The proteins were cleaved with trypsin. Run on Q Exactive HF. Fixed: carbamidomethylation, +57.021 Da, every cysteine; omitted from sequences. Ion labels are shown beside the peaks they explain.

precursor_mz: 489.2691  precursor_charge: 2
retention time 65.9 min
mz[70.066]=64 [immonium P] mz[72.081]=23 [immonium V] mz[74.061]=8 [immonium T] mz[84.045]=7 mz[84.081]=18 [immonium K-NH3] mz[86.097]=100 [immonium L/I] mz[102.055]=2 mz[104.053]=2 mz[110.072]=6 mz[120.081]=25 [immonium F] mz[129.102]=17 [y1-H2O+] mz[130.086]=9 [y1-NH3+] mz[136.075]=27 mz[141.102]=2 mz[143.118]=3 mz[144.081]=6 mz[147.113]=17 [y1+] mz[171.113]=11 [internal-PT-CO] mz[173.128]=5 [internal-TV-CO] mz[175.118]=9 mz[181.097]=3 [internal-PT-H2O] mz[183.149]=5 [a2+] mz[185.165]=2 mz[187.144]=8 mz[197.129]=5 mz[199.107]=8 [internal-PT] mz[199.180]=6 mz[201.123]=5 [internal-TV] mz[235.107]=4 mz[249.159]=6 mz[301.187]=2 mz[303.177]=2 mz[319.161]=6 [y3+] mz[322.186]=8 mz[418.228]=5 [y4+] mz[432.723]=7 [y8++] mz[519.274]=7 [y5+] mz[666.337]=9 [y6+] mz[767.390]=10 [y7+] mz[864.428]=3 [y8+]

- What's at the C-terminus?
  It is lysine (K).

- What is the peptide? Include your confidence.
  1) LPTFTVGDK - 0.99

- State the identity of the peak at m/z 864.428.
  m/z 864.428 is identified as y8+, representing the last 8 residues (PTFTVGDK), charge 1+.

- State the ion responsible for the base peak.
  It is immonium L/I at m/z 86.097: the immonium ion of leucine or isoleucine.

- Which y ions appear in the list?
  y1, y3, y4, y5, y6, y7 and y8.

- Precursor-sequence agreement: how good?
  The calculated m/z comes out at 489.2687, for an error of +0.7 ppm.